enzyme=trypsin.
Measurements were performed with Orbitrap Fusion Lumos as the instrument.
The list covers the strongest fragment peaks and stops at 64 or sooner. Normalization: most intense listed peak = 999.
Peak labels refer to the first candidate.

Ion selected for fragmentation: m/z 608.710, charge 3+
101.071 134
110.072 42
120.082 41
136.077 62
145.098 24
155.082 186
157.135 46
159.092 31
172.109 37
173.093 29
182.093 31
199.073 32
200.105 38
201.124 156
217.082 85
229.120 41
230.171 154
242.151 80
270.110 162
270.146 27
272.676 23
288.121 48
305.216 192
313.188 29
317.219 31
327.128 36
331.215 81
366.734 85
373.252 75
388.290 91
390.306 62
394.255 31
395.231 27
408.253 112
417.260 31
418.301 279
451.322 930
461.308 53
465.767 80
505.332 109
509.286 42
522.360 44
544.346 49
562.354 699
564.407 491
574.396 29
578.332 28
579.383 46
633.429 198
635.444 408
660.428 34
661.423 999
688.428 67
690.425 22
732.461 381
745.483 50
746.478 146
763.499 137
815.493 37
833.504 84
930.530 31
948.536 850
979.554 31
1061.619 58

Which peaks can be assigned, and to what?
ion	m/z
y1 +K(tmtpro)	451.322
y2 +L	564.407
y3 +A	635.444
y4 +Q	763.499
b1 +(tmtpro)-I	418.301
b2 +S	505.332
b3 +G	562.354
b4 +V	661.423
b5 +A	732.461
b6 +T	833.504
b7 +D	948.536
b8 +I	1061.619
y4-NH3	746.478
b3-H2O	544.346
b6-H2O	815.493
b7-H2O	930.530
a1	390.306
a4	633.429
int AT-CO	145.098
int AT-H2O	155.082
int QA-CO	172.109
int AT	173.093
int TD-H2O	199.073
int QA	200.105
int DI-CO	201.124
int TD	217.082
int DI	229.120
int IQ	242.151
int ATD-H2O	270.110
int ATD	288.121
int IQA	313.188
imm(Q)	101.071
whole tag	305.216

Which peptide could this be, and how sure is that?
1) (tmtpro)-ISGVATDIQALK(tmtpro) (99%)

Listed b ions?
b1, b2, b3, b4, b5, b6, b7 and b8.

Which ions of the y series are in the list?
y1, y2, y3 and y4.